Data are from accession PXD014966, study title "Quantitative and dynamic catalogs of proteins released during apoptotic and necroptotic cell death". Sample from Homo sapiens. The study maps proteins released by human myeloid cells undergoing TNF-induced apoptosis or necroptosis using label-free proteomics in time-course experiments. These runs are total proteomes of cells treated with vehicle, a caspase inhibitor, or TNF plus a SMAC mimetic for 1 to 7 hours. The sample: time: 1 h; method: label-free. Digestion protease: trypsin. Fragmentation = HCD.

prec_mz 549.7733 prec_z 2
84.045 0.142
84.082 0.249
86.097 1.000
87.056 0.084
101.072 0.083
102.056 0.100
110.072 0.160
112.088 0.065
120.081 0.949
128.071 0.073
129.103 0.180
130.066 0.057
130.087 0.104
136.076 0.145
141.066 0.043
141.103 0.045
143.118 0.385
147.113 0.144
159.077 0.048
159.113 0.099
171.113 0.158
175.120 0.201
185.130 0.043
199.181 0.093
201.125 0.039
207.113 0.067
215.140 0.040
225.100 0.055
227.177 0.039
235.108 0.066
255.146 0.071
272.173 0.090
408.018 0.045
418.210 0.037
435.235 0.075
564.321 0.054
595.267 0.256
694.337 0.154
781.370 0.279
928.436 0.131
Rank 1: GLFSVC[Carbamidomethyl]YPR
Chance of being right: 99%
Alternatives: none in contention
Mods: carbamidomethylation on C6
Molecular formula: C50H75N13O13S
Theoretical neutral mass: 1097.5328 Da
Order not shown by the fragments: G1-L2
Fragment annotation:
ion	m/z
immonium L/I	86.097
immonium F	120.081
a2	143.118
y6	781.370
y4	595.267
y1	175.120
b2	171.113
y5	694.337
immonium Y	136.076
y7	928.436
y2	272.173
y3	435.235
y2-NH3	255.146
internal FS-CO	207.113
internal FS	235.108
immonium R-NH3	112.088
y3-NH3	418.210